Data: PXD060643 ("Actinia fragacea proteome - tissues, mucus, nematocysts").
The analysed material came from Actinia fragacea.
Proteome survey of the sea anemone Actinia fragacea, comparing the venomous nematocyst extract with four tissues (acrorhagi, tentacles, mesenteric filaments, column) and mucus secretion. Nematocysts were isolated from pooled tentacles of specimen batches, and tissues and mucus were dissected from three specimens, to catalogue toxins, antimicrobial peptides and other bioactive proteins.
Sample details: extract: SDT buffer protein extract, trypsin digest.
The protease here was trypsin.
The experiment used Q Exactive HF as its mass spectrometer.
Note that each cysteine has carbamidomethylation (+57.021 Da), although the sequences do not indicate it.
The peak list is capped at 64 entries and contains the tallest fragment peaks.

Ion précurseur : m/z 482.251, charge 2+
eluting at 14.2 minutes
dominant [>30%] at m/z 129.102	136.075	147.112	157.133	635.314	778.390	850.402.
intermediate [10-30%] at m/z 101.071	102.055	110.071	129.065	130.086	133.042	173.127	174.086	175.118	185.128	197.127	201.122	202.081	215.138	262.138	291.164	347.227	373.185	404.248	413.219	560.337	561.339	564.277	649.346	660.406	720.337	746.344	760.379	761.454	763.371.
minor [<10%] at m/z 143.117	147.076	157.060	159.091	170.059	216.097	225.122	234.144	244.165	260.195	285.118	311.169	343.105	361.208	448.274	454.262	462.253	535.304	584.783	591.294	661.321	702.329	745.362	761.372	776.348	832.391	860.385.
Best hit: LSQACLGSK
Confidence: very strong, 99%
Other contenders: none
Mods: only the fixed ones
Calculated monoisotopic mass: 962.4855 Da
Explained intensity: 36%
Bonds covered: 8 of 8
Source protein: Nucleoplasmin-like protein ANO39 isoform X1 (LOC116292269, A0A6P8HKJ5)
Protein positions: 41-49
Measured neutral mass: 962.487 Da
Termini: one end was not made by the enzyme
Interpreted peaks: 101.07 (imm Q), 129.10 (y1-H2O), 130.09 (y1-NH3), 133.04 (imm C(cam)), 147.11 (y1), 173.13 (a2), 201.12 (b2), 234.14 (y2), 291.16 (y3), 311.17 (b3-H2O), 373.19 (y7-H2O++), 404.25 (y4), 564.28 (y5), 635.31 (y6), 745.36 (y7-H2O), 746.34 (y7-NH3), 763.37 (y7), 832.39 (y8-H2O), 850.40 (y8)